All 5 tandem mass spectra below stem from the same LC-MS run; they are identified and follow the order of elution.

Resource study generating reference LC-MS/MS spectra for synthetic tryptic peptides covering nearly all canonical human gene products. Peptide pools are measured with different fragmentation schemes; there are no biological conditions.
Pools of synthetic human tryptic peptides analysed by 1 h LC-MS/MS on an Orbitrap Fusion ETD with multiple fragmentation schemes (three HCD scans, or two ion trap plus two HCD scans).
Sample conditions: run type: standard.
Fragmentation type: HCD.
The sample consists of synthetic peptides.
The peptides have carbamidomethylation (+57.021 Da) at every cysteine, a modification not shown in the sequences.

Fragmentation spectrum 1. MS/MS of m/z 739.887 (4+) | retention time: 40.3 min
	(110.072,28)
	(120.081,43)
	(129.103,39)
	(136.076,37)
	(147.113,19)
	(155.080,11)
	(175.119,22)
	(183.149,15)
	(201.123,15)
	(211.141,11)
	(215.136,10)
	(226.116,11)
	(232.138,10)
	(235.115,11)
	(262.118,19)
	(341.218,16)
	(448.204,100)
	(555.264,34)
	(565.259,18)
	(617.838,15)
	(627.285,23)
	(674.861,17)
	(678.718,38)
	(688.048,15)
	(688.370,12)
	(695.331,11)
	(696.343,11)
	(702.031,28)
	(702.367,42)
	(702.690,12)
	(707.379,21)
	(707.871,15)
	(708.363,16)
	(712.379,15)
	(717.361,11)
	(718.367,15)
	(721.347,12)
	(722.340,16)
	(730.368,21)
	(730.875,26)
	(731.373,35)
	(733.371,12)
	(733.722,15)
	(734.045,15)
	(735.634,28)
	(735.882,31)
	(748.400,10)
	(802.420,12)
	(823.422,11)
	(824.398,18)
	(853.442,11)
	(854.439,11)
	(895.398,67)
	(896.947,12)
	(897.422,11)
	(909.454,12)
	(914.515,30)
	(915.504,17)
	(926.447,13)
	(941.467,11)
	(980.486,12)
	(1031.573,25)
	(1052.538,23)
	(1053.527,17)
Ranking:
  FNLDHILPTIGSLRIHPHPGADHGEGR	90%
Fragment matches:
ion	m/z
imm(H)	110.072
imm(F)	120.081
int(PG)	155.080
y1	175.119
int(SL)	201.123
int(TI)	215.136
int(PGA)	226.116
y2	232.138
b2	262.118
y9++	448.204
y5	555.264
y11++	565.259
b5	627.285
b18+++	688.048
y20+++	702.031
y20+++ 13C	702.367
p-NH3++++	735.634
p-NH3++++ 13C	735.882
b7	853.442
b7 13C	854.439
y9	895.398
y17++	896.947
b16++	914.515
b18++	1031.573
y20++	1052.538

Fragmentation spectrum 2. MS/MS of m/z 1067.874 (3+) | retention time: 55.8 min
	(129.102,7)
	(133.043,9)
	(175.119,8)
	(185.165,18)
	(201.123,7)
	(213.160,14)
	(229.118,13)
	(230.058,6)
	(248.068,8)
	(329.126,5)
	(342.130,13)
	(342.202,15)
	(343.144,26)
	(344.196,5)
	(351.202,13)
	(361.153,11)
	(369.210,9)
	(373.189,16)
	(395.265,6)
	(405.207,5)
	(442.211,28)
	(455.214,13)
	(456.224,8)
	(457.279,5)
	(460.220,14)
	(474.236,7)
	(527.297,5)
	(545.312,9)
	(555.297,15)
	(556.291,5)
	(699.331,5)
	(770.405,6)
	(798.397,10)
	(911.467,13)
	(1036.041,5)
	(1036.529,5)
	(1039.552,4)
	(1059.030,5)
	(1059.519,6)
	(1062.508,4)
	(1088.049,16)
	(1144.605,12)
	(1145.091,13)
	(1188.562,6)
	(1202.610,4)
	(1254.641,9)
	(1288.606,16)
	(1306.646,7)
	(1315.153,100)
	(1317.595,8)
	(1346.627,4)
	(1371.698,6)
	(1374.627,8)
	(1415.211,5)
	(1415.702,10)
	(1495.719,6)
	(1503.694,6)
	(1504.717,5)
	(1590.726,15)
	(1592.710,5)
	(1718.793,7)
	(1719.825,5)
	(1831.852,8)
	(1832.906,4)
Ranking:
  IVCSIPEDLPFVLKSSVENYYTLETER	99%
Fragment matches:
ion	m/z
imm(C(cam))	133.043
y1	175.119
a2	185.165
int(SI)	201.123
b2	213.160
int(DL)	229.118
int(CS-H2O)	230.058
int(CS)	248.068
int(PED)	342.130
int(CSI-H2O)	343.144
int(PFV)	344.196
int(CSI)	361.153
b3	373.189
y3	405.207
b4-H2O	442.211
int(IPED)	455.214
y7++	456.224
int(LPFV)	457.279
b4	460.220
b5-H2O	555.297
int(PEDLPF)	699.331
y18++	1088.049
y19++	1144.605
y9	1188.562
y22-NH3++	1306.646
y22++	1315.153
y10	1317.595
y23++	1371.698
y24++	1415.211
y24++ 13C	1415.702
y12	1503.694
y13	1590.726

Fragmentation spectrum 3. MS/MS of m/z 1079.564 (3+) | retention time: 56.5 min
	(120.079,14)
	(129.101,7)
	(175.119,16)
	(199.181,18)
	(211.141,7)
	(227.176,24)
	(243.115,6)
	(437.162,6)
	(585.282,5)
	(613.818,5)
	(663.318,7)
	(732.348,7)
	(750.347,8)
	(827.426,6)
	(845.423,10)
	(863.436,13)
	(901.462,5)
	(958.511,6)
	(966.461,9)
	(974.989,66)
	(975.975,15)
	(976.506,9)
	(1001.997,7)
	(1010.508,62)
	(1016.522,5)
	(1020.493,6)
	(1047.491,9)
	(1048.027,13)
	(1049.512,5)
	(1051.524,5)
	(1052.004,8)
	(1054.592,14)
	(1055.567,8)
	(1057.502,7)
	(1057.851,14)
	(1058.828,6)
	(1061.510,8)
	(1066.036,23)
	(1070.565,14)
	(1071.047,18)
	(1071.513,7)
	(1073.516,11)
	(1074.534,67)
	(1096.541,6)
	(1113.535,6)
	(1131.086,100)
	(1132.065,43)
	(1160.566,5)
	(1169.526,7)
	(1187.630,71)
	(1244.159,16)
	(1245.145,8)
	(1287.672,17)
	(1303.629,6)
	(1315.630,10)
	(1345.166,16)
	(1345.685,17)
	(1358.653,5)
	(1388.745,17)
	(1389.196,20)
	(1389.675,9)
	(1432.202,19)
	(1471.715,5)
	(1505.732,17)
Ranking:
  LLFSSDSLILQAPYSVFEGDTLVLRCHR	90%
Fragment matches:
ion	m/z
imm(F)	120.079
y1	175.119
a2	199.181
b2	227.176
int(FSSD)	437.162
y10++	613.818
b7-H2O	732.348
b8	863.436
b9-H2O	958.511
y16-NH3++	966.461
y16++	974.989
y17-NH3++	1001.997
y17++	1010.508
y8	1054.592
y18-NH3++	1066.036
y18++	1074.534
y19++	1131.086
y20++	1187.630
y21++	1244.159
y22++	1287.672
y23++	1345.166
y25++	1432.202
y26++	1505.732

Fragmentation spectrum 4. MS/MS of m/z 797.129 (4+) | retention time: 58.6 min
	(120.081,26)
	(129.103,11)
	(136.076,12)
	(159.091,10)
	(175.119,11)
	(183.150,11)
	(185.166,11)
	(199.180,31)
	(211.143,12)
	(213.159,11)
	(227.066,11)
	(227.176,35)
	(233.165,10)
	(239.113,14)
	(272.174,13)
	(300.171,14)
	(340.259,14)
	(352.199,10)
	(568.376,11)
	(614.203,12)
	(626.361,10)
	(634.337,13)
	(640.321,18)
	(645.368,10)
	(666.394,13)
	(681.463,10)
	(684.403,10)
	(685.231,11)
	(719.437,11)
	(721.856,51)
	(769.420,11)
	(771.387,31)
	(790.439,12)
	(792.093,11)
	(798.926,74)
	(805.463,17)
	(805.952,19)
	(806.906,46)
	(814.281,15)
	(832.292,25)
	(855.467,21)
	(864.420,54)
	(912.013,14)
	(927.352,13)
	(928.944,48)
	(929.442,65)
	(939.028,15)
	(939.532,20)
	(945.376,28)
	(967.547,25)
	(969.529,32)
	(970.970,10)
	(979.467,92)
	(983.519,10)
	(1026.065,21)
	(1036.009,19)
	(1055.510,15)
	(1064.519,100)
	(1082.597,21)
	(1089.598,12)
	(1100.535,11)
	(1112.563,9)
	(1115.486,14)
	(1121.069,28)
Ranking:
  EDGSQDAELLGLTEDAVYTTMHFSRPFR	90%
Fragment matches:
ion	m/z
imm(F)	120.081
imm(Y)	136.076
y1	175.119
int(LL-CO)	199.180
b2-H2O	227.066
int(LL)	227.176
b6-H2O	614.203
y10++	640.321
y11++	721.856
y12++	771.387
y13++	806.906
b8-H2O	814.281
b8	832.292
y14++	864.420
y15++	928.944
y15++ 13C	929.442
b9	945.376
y16++	979.467
y17++	1036.009
y18-H2O++	1055.510
y18++	1064.519
b11	1115.486
y19++	1121.069

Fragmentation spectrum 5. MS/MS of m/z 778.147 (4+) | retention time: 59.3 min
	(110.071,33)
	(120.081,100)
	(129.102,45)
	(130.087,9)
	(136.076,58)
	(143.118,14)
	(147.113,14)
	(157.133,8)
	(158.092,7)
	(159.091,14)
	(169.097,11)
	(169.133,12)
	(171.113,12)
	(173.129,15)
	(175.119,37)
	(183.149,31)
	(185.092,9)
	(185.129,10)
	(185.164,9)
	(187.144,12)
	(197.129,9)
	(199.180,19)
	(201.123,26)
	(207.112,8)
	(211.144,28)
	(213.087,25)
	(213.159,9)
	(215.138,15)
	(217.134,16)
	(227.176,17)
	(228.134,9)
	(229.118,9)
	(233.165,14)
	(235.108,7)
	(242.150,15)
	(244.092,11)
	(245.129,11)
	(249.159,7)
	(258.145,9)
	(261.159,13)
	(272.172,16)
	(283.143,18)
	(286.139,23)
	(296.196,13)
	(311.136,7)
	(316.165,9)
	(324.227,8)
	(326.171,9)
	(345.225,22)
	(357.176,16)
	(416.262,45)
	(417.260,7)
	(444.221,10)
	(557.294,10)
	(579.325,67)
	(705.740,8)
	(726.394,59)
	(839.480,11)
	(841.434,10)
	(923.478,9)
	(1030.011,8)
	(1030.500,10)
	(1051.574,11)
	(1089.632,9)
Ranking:
  LSIQDITKTLGQMHDYVDPDIFYAGIR	90%
Fragment matches:
ion	m/z
imm(H)	110.071
imm(F)	120.081
imm(Y)	136.076
int(LG-CO)	143.118
y1-NH3	158.092
int(LG)	171.113
a2	173.129
y1	175.119
int(DP-CO)	185.092
int(IT-CO)	187.144
int(IT-H2O)	197.129
b2	201.123
int(YA-CO)	207.112
int(DP)	213.087
int(IT)	215.138
int(DI)	229.118
int(IF-CO)	233.165
int(YA)	235.108
int(IQ)	242.150
int(QD)	244.092
int(IF)	261.159
b3-H2O	296.196
int(PDI)	326.171
y3	345.225
int(IQD)	357.176
y4	416.262
b5	557.294
y5	579.325
y6	726.394
y7	839.480
b15++	841.434
b18++	1030.011